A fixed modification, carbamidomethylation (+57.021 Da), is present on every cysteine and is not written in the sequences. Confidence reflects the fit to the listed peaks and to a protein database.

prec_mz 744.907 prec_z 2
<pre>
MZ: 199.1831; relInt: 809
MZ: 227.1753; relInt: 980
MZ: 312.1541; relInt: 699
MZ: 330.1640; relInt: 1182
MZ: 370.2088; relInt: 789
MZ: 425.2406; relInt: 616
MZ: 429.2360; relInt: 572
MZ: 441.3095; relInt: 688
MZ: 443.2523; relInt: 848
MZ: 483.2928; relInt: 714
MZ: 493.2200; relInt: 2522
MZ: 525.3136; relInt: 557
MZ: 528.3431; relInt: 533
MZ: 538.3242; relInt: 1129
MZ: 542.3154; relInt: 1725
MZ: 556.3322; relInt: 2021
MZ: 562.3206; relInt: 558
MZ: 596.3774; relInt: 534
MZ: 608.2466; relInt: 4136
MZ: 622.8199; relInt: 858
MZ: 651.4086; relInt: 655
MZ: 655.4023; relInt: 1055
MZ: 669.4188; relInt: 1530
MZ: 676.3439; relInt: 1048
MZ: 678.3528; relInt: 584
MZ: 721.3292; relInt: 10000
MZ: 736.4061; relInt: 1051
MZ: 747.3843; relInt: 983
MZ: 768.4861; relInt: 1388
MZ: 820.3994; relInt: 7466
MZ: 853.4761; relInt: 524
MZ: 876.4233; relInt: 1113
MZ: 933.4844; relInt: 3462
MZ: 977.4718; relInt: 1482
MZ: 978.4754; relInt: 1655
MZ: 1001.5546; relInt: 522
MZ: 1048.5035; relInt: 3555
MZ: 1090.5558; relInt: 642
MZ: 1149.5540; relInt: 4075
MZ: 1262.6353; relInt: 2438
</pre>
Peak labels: y4 493.22, y5 +D 608.25, y6 +L 721.33, y7 +V 820.40, y8 +L 933.48, y9 +D 1048.50, y10 +T 1149.55, y11 +L 1262.64, b2 +LL 227.18, b4 +LT 441.31, b5 +D 556.33, b6 +L 669.42, b7 +V 768.49, y11-H2O++ 622.82, b5-H2O 538.32, b6-H2O 651.41, a2 199.18, a5 528.34, int. LTD-H2O 312.15, int. LTD 330.16, int. TDLV 429.24, int. LLTD 443.25
Best match: LLLTDLVLDCSAR (confident, 99%)
Modified residues: only the fixed ones; Theoretical neutral mass: 1487.8018 Da; Explained intensity: 76%; Backbone bonds with an ion: 8 of 12

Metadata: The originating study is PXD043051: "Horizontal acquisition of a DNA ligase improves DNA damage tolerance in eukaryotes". The sample under study is from Adineta vaga. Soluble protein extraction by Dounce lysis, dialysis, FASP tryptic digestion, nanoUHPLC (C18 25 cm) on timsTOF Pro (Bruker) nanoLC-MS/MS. Sample conditions: material: whole animal soluble protein extract. Protease: trypsin. The experiment used timsTOF Pro as its mass spectrometer.